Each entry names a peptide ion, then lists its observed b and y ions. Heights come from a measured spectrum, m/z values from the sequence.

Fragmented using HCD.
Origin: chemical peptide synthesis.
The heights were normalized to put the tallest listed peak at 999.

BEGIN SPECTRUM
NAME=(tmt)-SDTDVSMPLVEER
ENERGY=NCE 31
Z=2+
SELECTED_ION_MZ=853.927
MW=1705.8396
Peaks
	648.304 (999) = b4
	1059.550 (785) = y9
	965.445 (714) = b7
	304.162 (642) = y2
	432.229 (642) = b2
	175.119 (571) = y1
	1275.625 (500) = y11
	834.404 (428) = b6
	742.409 (357) = y6
	747.372 (285) = b5
	960.482 (285) = y8
	1175.582 (285) = b9
	317.202 (214) = b1
	873.450 (143) = y7
	1174.577 (143) = y10
	1274.650 (143) = b10
	1390.652 (143) = y12
	1403.693 (143) = b11
	1532.735 (143) = b12
	533.277 (71) = b3
END SPECTRUM

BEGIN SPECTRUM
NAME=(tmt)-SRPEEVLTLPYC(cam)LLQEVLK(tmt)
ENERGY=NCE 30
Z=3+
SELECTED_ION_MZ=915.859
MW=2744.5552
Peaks
	894.482 (999) = b13^2+
	845.529 (959) = y5
	489.360 (929) = y2
	627.866 (899) = b9^2+
	837.940 (899) = b12^2+
	717.471 (869) = y4
	1254.725 (829) = b9
	1079.574 (789) = b16^2+
	951.024 (759) = b14^2+
	376.276 (729) = y1
	588.428 (719) = y3
	958.613 (579) = y6
	1015.053 (539) = b15^2+
	571.324 (490) = b8^2+
	1491.844 (410) = y10
	1129.109 (330) = b17^2+
	757.924 (300) = b11^2+
	746.426 (280) = y10^2+
	1071.698 (210) = y7
	1141.641 (200) = b8
	676.393 (190) = b10^2+
	1231.728 (190) = y8
	520.801 (130) = b7^2+
	1040.594 (120) = b7
	1185.651 (120) = b18^2+
	802.968 (90) = y11^2+
	1514.842 (90) = b11
	1394.792 (80) = y9
	350.203 (40) = b4^2+
	927.510 (40) = b6
	1674.872 (40) = b12
	1787.956 (40) = b13
END SPECTRUM

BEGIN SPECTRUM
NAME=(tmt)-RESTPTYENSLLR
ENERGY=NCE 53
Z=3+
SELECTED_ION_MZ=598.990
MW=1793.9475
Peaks
	175.119 (999) = y1
	193.639 (280) = b1^2+
	602.362 (170) = y5
	386.271 (160) = b1
	258.161 (150) = b2^2+
	451.251 (120) = b6^2+
	301.677 (110) = b3^2+
	352.200 (90) = b4^2+
	488.319 (90) = y4
	244.663 (80) = y4^2+
	401.287 (70) = y3
	532.782 (50) = b7^2+
	731.405 (50) = y6
	515.314 (40) = b2
	597.312 (40) = y10^2+
	703.394 (40) = b4
	894.468 (40) = y7
	901.494 (40) = b6
	400.727 (20) = b5^2+
	995.516 (20) = y8
	654.325 (10) = b9^2+
END SPECTRUM

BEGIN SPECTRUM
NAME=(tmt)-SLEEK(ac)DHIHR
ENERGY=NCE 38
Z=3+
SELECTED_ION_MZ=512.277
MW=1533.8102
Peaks
	175.119 (999) = y1
	312.178 (729) = y2
	425.262 (629) = y3
	562.321 (500) = y4
	555.785 (450) = b7^2+
	559.329 (450) = b3
	281.664 (410) = y4^2+
	973.504 (410) = b6
	688.371 (400) = b4
	677.348 (330) = y5
	430.286 (300) = b2
	317.202 (200) = b1
	858.477 (100) = b5
	680.857 (90) = b9^2+
	339.178 (80) = y5^2+
	612.327 (80) = b8^2+
	976.496 (80) = y7
	847.453 (60) = y6
	488.752 (50) = y7^2+
	609.815 (50) = y9^2+
	1110.563 (50) = b7
	553.273 (40) = y8^2+
	1105.538 (30) = y8
	1223.647 (30) = b8
END SPECTRUM

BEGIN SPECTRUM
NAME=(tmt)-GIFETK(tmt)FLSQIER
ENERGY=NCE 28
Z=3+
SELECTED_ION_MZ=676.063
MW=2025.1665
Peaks
	175.119 (999) = y1
	926.535 (609) = b12^2+
	697.926 (370) = b8^2+
	567.850 (310) = b6^2+
	641.384 (250) = b7^2+
	805.471 (250) = b10^2+
	862.013 (160) = b11^2+
	400.276 (150) = b2
	813.956 (120) = y11^2+
	741.442 (110) = b9^2+
	287.192 (80) = b1
	632.336 (80) = y5
	625.377 (60) = y8^2+
	304.162 (50) = y2
	547.344 (40) = b3
	740.422 (40) = y10^2+
	745.420 (40) = y6
	870.498 (40) = y12^2+
	892.489 (40) = y7
END SPECTRUM

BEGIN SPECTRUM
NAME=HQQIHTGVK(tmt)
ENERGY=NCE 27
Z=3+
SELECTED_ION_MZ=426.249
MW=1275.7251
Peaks
	532.366 (999) = y3
	376.276 (789) = y1
	633.413 (729) = y4
	322.667 (619) = b5^2+
	507.267 (430) = b4
	373.191 (360) = b6^2+
	385.740 (240) = y5^2+
	570.340 (230) = y8^2+
	475.344 (220) = y2
	266.125 (200) = b2
	401.701 (170) = b7^2+
	506.311 (110) = y7^2+
	394.183 (100) = b3
END SPECTRUM

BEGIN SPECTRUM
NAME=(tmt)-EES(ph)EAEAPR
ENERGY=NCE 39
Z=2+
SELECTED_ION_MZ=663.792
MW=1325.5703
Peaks
	343.209 (999) = y3
	175.119 (500) = y1
	272.172 (500) = y2
	359.213 (390) = b1
	543.289 (380) = y5
	488.255 (310) = b2
	672.331 (160) = y6
	472.251 (130) = y4
	855.333 (90) = b5
	984.376 (70) = b6
	784.296 (60) = b4
END SPECTRUM